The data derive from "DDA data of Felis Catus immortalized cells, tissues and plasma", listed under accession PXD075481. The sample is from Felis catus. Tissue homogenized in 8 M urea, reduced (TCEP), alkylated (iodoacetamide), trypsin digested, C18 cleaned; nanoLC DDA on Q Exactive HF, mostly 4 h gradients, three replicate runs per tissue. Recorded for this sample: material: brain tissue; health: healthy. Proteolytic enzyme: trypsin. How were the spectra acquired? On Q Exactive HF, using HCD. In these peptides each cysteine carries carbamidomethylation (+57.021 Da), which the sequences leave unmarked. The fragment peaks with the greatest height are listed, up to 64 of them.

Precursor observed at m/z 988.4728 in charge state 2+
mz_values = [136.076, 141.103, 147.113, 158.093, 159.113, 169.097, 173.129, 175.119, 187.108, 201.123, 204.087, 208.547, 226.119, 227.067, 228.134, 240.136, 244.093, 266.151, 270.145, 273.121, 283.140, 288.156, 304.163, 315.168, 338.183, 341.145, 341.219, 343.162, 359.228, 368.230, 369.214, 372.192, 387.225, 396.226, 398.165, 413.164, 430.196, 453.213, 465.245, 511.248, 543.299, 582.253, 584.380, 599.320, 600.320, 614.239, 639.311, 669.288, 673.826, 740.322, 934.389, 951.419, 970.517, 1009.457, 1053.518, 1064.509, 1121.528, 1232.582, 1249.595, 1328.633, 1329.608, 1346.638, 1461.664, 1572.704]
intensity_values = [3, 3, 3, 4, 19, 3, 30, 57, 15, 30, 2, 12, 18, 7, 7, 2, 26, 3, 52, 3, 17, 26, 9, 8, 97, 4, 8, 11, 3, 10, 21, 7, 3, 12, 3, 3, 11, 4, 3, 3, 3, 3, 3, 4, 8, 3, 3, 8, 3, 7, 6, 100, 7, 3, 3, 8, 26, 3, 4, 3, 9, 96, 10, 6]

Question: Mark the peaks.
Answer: y1 175.12; y2 338.18; y3 453.21; y4 582.25; y5 669.29; y6 740.32; y8 951.42; y9 1064.51; y10 1121.53; y11 1249.60; y12 1346.64; y12++ 673.83; y13 1461.66; b2 201.12; b3 288.16; b4 387.23; y1-NH3 158.09; y8-NH3 934.39; y12-H2O 1328.63; y12-NH3 1329.61; y14-NH3 1572.70; b3-H2O 270.15; b4-H2O 369.21; a2 173.13; a4 359.23; internal SV-CO 159.11; internal SV-H2O 169.10; internal SV 187.11; internal PQ 226.12; internal VQ 228.13; internal QD 244.09; internal NAS 273.12; internal PQG 283.14; internal SVQ 315.17; internal QDP 341.15; internal VQD 343.16; internal PQGL 396.23; internal DPQG 398.17; internal SVQD 430.20; internal PNASED 614.24; Y immonium 136.08

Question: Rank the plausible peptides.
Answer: SLSVQDPQGLPNASEDYR, 0.99

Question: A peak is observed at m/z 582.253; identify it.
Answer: m/z 582.253 = y4; the last 4 residues (EDYR), charge 1+.